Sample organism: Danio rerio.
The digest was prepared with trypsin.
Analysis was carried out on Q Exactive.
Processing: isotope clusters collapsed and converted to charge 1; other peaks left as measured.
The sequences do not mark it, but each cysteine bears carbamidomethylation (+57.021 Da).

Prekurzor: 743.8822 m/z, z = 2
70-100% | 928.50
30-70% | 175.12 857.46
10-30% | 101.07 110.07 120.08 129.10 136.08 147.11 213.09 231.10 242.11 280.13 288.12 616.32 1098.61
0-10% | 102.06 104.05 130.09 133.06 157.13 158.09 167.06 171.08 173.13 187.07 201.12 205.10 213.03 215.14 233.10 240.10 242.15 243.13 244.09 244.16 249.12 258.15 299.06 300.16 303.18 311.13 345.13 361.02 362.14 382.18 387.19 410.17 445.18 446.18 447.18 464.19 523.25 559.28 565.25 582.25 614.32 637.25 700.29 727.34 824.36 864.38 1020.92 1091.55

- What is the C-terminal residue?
  Arginine (R)

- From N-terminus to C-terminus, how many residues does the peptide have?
  15 amino acid residues.

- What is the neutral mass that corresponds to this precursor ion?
  Evaluating 2 × (m/z − 1.00728) gives 1485.750 Da.

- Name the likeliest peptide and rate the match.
  ASTEGIAIQGQQGAR
Estimated probability: 99%

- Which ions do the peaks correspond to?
  * 928.50 = y9
* 857.46 = y8
* 175.12 = y1
* 616.32 = y6
* 1098.61 = y11
* 101.07 = imm. Q
* 231.10 = int(TE)
* 213.09 = int(TE-H2O)
* 288.12 = int(TEG)
* 242.11 = b3-H2O
* 614.32 = y12++
* 446.18 = b5
* 303.18 = y3
* 242.15 = int(IQ)
* 559.28 = y5
* 727.34 = y7-NH3
* 102.06 = imm. E
* 158.09 = y1-NH3
* 187.07 = int(EG)
* 300.16 = int(EGI)

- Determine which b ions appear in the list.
  b5.